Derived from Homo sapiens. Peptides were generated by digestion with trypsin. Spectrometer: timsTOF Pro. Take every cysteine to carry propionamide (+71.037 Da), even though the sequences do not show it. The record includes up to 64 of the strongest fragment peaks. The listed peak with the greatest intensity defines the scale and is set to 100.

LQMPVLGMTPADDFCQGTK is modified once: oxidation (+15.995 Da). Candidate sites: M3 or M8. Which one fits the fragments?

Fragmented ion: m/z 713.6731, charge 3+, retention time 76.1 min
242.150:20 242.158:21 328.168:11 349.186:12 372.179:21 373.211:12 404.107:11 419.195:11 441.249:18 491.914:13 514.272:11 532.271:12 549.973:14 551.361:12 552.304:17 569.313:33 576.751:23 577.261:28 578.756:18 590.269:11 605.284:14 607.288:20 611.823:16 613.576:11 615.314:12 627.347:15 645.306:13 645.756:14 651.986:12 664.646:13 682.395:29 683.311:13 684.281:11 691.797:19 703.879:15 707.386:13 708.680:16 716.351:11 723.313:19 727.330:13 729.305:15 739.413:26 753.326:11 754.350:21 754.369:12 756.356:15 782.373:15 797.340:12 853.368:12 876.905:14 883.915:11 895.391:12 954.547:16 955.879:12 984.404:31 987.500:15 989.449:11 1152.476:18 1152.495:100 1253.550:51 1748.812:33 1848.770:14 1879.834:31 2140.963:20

The site of modification is M8; the peptide is LQMPVLGM[+15.9949]TPADDFCQGTK. b5 at 569.313, b6 at 682.395 and b7 at 739.413 will fit M8 but will not fit M3.

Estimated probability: 0.99
Ion assignments: 607.29 [y5]; 754.35 [y6]; 984.40 [y8]; 1152.50 [y10]; 576.75 [y10 2+]; 1253.55 [y11]; 729.31 [y13 2+]; 883.92 [y16 2+]; 242.15 [b2]; 569.31 [b5]; 682.40 [b6]; 739.41 [b7]; 987.50 [b9]; 590.27 [y5-NH3]; 691.80 [y12-H2O 2+]; 1748.81 [y16-H2O]; 1879.83 [y17-H2O]; 328.17 [int. MPV]; 419.20 [int. LGM[+15.9949]T]; 514.27 [int. PVLGM[+15.9949]]; 615.31 [int. PVLGM[+15.9949]T]